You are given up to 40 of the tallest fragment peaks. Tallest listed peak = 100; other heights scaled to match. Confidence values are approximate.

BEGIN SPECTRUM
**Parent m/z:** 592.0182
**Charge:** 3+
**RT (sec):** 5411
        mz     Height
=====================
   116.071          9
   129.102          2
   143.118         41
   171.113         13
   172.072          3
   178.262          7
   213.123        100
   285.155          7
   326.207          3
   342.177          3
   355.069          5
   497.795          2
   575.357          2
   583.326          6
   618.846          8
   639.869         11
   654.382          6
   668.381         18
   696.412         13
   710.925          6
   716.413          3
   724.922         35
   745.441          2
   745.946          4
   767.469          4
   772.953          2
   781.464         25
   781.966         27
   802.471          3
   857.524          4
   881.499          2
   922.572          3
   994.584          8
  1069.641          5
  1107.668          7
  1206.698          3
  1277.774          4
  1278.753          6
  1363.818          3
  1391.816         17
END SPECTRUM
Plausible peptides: {"AVNGILHFIDRVLLPP": "very strong"}
Mods: none | Precursor mass error: +1.5 ppm | Bonds covered: 11 of 15 | Protein match: Stabilin-1 (STAB1, Q9NY15) | Taxon: Homo sapiens | Observed mass: 1773.033 Da | Order taken from the database: A1-V2, I9-R11
Annotated peaks: y2 (213.12), a2 (143.12), b13^2 (724.92), b14^2+i (781.97), b14^2 (781.46), b12^2 (668.38), b2 (171.11), y1 (116.07), b11^2 (618.85), b3 (285.16), y9 (1069.64), y13^2+i (745.95), y10 (1206.70), y8 (922.57), b4 (342.18), y14^2 (802.47), b13-NH3^2 (716.41), y3 (326.21), int(NG) (172.07), b14-NH3^2 (772.95), y13^2 (745.44)

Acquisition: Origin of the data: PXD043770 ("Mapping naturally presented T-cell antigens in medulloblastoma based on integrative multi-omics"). The sample analysed here came from Homo sapiens. Immunopeptidomics atlas of medulloblastoma: HLA class I and class II peptides were immunoprecipitated from tumors of patients and sequenced by LC-MS/MS to find tumor-associated antigens, compared against a benign immunopeptidome database and integrated with transcriptomic and epigenetic data. Each tumor gives HLA class I and, for some, class II eluates, often with repeated injections. Sample conditions: material: brain tumor tissue; clinical group: medulloblastoma; extract: HLA class II immunoprecipitation (Tü39 and L243). A protease was not used on the sample before the peptides were measured. The fragmentation method was HCD, and the measurements were made on Orbitrap Fusion Lumos.